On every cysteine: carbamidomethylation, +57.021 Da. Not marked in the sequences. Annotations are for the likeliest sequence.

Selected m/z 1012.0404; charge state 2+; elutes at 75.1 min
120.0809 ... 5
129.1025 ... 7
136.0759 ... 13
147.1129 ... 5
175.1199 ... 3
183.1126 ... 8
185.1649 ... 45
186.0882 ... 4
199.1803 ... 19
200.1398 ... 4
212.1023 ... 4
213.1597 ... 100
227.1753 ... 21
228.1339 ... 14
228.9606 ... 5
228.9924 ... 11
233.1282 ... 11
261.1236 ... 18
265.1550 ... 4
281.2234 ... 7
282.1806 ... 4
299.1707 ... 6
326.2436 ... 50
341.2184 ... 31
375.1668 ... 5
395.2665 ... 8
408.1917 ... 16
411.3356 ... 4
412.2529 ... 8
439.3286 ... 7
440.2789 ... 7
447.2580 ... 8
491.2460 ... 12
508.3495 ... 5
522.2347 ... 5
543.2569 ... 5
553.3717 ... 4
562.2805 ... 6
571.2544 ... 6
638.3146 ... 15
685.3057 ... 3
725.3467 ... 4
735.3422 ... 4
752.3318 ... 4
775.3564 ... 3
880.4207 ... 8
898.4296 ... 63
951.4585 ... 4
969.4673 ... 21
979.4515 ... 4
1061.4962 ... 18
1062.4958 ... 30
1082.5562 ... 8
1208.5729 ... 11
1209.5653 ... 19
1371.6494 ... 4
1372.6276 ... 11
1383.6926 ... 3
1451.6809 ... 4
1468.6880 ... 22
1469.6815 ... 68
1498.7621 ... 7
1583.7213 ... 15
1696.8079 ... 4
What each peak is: 147.1129 (y(1) +K); 447.2580 (y(4) +NSV); 562.2805 (y(5) +N[+0.9840]); 725.3467 (y(6) +Y); 969.4673 (y(8) +PF); 1082.5562 (y(9) +L); 1383.6926 (y(12) +TSI); 1498.7621 (y(13) +D); 227.1753 (b(2) +LI); 341.2184 (b(3) +N); 412.2529 (b(4) +A); 129.1025 (y(1)-H2O); 951.4585 (y(8)-H2O); 199.1803 (a(2)); 120.0809 (immonium F); 136.0759 (immonium Y)
Best match: LINAIDTSILPFYN[+0.9840]NSVK [95%]
Calculated monoisotopic mass: 2022.0674 Da; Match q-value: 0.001; Measured neutral mass: 2022.066 Da; Stretches of unproven order: T7-I9, P11-F12, N15-V17

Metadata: Proteolysis was carried out with trypsin. MS2 spectra: HCD, acquired on Orbitrap Exploris 480.